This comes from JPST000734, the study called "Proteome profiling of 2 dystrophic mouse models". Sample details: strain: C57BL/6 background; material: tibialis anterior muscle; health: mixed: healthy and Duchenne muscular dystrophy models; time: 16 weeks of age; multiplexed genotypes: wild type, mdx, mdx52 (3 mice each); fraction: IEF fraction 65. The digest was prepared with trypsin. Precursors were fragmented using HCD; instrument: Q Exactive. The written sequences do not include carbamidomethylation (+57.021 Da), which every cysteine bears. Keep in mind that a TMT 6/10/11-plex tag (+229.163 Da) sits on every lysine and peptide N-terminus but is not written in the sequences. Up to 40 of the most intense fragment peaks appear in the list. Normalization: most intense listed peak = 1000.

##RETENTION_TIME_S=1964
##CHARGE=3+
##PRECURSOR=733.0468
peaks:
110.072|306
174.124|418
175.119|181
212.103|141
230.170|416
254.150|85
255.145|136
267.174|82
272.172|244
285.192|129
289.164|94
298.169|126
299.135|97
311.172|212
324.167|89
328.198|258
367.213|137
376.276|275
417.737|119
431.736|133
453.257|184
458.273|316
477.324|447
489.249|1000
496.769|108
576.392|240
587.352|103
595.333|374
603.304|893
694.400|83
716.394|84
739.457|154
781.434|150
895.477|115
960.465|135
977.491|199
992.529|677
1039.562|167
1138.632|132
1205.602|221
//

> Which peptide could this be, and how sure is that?
1. FRAEEDIDPNSVHSVPR - 99%

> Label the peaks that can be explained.
489.249: b6++ | 603.304: b8++ | 992.529: y9+ | 230.170: cleaved tag | 595.333: y5+ | 458.273: y4+ | 110.072: Imm-H | 272.172: y2+ | 1205.602: b8+ | 977.491: b6+ | 175.119: y1+ | 781.434: y7+ | 212.103: internal PN | 367.213: b4++ | 255.145: y2-NH3+ | 960.465: b6-NH3+ | 431.736: b5++ | 298.169: y5++ | 895.477: y8+ | 496.769: y9++ | 587.352: b3-NH3+ | 299.135: internal PNS | 289.164: y5-H2O++ | 324.167: internal SVH | 716.394: b4-NH3+ | 694.400: y6+ | 267.174: b2++

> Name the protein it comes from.
Fibulin-2 (Fbln2, P37889), residues 405 to 421.

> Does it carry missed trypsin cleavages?
Count: 1. Location: after R2.